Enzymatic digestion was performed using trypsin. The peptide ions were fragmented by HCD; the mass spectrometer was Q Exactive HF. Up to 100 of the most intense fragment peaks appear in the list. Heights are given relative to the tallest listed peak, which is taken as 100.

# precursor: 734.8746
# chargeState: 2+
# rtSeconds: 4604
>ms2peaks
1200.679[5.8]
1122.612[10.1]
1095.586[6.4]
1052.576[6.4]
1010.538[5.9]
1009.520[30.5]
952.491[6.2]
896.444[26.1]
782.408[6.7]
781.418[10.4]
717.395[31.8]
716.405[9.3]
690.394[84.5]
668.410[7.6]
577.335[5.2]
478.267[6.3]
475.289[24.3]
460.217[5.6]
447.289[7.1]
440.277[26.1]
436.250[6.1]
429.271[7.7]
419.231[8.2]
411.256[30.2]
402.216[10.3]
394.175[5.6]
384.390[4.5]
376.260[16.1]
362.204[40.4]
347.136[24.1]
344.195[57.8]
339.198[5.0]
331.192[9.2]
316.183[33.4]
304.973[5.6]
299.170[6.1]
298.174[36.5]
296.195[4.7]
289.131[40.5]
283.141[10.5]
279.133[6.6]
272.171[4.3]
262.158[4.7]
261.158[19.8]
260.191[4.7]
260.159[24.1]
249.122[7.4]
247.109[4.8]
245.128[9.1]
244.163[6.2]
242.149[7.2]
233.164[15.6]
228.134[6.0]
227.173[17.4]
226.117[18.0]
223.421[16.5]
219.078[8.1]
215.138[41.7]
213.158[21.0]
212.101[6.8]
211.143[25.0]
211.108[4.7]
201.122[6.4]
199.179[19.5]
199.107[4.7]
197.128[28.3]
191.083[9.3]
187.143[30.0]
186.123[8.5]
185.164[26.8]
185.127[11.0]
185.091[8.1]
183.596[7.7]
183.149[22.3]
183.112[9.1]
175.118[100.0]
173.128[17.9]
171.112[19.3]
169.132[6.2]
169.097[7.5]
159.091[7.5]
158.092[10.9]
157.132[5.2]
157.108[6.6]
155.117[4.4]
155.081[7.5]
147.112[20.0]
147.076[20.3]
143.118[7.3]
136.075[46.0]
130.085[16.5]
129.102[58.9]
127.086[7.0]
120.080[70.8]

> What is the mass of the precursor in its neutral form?
1467.735 Da [(m/z − 1.00728) × 2].

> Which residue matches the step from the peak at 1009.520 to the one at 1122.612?
The two peaks differ by 113.092; this matches leucine or isoleucine (L/I), residue mass 113.084.

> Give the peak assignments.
{"y1 +R": 175.118, "y7": 781.418, "y8 +D": 896.444, "y9 +L": 1009.520, "y10 +L": 1122.612, "b2 +M[Oxidation]A": 219.078, "b3 +Q": 347.136, "b4 +L": 460.217, "y1-H2O": 157.108, "y1-NH3": 158.092, "b2-CH4SO": 155.081, "b3-CH4SO": 283.141, "a2": 191.083, "immonium F": 120.080}

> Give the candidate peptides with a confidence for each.
M[Oxidation]AQLLDTFLSTGR
Confidence in the match: firm